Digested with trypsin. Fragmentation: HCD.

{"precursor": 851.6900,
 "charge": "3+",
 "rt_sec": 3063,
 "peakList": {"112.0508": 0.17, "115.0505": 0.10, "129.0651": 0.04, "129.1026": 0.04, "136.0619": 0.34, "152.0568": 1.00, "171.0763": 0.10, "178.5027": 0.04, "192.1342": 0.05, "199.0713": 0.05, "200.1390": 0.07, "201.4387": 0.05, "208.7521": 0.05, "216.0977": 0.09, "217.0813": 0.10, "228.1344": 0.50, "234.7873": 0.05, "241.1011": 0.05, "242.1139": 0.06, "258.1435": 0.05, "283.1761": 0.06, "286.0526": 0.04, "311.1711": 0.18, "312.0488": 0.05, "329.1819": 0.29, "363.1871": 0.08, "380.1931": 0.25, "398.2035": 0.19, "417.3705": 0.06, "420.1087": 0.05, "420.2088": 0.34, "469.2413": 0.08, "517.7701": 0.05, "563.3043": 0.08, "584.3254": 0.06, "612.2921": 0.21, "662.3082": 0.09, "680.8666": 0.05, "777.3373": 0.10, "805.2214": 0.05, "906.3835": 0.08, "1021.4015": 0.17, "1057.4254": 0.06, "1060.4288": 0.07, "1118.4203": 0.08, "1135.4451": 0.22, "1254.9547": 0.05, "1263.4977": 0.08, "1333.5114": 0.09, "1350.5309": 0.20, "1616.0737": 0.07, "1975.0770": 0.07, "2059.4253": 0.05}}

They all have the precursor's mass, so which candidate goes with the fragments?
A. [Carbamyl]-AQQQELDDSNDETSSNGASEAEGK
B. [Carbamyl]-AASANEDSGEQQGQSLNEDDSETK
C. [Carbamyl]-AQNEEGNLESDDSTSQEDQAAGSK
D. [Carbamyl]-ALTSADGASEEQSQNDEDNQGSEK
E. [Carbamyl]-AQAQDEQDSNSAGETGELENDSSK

D

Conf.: firm
Labelled peaks: b2 (228.1344), y4 (420.2088), b3 (329.1819), y10 (1135.4451), y12 (1350.5309), b4-H2O (398.2035), b3-H2O (311.1711), y9 (1021.4015), y7 (777.3373), internal SE (217.0813), b1 (115.0505), internal QS (216.0977), y6 (662.3082), y12-NH3 (1333.5114), y10-NH3 (1118.4203), y8 (906.3835), b5-H2O (469.2413), y3 (363.1871), y11 (1263.4977), a2 (200.1390), y20-H2O++ (1060.4288), b11-H2O (1057.4254), y2-H2O (258.1435), internal SE-H2O (199.0713), internal GA (129.0651), y1-H2O (129.1026)